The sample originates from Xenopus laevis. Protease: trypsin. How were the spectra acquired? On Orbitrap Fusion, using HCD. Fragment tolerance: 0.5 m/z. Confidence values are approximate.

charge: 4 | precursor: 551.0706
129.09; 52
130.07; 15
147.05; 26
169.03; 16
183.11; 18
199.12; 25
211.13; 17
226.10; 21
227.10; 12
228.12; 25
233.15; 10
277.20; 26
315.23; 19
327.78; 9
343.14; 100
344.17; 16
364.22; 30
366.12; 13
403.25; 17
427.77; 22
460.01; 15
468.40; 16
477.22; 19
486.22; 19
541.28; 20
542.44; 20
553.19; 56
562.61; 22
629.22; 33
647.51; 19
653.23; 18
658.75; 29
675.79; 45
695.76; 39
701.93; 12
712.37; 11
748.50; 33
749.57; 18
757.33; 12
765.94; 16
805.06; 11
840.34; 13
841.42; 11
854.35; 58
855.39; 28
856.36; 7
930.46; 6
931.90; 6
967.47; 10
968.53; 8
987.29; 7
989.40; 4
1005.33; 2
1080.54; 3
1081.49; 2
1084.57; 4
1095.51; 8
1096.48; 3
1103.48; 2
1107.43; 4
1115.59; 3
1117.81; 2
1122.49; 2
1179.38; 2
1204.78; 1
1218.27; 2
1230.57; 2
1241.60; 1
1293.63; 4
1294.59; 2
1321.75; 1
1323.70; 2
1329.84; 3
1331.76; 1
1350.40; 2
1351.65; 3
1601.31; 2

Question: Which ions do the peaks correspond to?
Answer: 403.25 y3 | 629.22 y5 | 315.23 y5^2+ | 757.33 y6 | 854.35 y7 | 427.77 y7^2+ | 967.47 y8 | 1095.51 y9 | 366.12 y9^3+ | 1321.75 y11 | 748.50 y13^2+ | 805.06 y14^2+ | 658.75 y17^3+ | 228.12 b2 | 211.13 b2-NH3 | 1329.84 b12-H2O | 855.39 y7 iso1 | 1096.48 y9 iso1

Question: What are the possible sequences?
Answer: {"VQIDHISSLIKLPKPEVER": "confident"}

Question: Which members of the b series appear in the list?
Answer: b2.

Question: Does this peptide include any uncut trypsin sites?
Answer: Missed cleavages: 1; C-terminal to K11.